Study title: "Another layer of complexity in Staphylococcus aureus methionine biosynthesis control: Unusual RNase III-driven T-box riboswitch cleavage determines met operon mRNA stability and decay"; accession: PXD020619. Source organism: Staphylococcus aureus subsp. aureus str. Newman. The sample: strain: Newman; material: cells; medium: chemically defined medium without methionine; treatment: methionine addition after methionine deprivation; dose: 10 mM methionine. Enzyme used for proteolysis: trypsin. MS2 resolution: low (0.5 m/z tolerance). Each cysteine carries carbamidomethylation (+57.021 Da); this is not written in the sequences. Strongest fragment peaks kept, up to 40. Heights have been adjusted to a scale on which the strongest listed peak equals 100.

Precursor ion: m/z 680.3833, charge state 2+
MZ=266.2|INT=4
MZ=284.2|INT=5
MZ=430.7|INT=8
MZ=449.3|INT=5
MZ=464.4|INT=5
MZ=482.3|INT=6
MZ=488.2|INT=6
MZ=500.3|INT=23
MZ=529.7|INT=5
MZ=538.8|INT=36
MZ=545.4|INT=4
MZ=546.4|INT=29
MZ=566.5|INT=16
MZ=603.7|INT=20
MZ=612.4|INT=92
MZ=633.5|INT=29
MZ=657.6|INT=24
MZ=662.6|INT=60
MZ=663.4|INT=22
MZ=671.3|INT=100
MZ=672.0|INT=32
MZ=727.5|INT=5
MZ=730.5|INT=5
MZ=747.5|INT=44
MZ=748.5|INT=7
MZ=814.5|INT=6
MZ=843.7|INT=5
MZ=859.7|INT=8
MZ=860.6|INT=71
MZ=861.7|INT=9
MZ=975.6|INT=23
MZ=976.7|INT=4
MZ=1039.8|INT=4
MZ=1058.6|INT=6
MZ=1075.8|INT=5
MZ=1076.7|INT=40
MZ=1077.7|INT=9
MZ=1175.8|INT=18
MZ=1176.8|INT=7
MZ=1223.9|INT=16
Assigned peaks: y3 +QK[+8.0142]R[+10.0083] at 449.3, y4 +P at 546.4, y5 +S at 633.5, y6 +N at 747.5, y7 +L at 860.6, y7²⁺ at 430.7, y8 +D at 975.6, y8²⁺ at 488.2, y9 +T at 1076.7, y9²⁺ at 538.8, y10 +F at 1223.9, y10²⁺ at 612.4, b2 +K[+8.0142]F at 284.2, b4 +TD at 500.3, b6 +LN at 727.5, b7 +S at 814.5, b9 +PQ at 1039.8, b10 +K[+8.0142] at 1175.8, y6-NH3 at 730.5, y7-NH3 at 843.7, y9-H2O at 1058.6, y10-H2O²⁺ at 603.7, b2-H2O at 266.2, b4-H2O at 482.3, precursor-H2O²⁺ at 671.3, y6 isotope at 748.5, y7 isotope at 861.7, y8 isotope at 976.7, y9 isotope at 1077.7, b10 isotope at 1176.8
Call: K[+8.0142]FTDLNSPQK[+8.0142]R[+10.0083], 99%
Elemental formula: C40[13C]18H96N10[15N]8O18
Theoretical neutral mass: 1358.7517 Da
Precursor error: +0.3 ppm
Intensity explained: 78%
Protein's organism: Staphylococcus aureus
Stretches of unproven order: none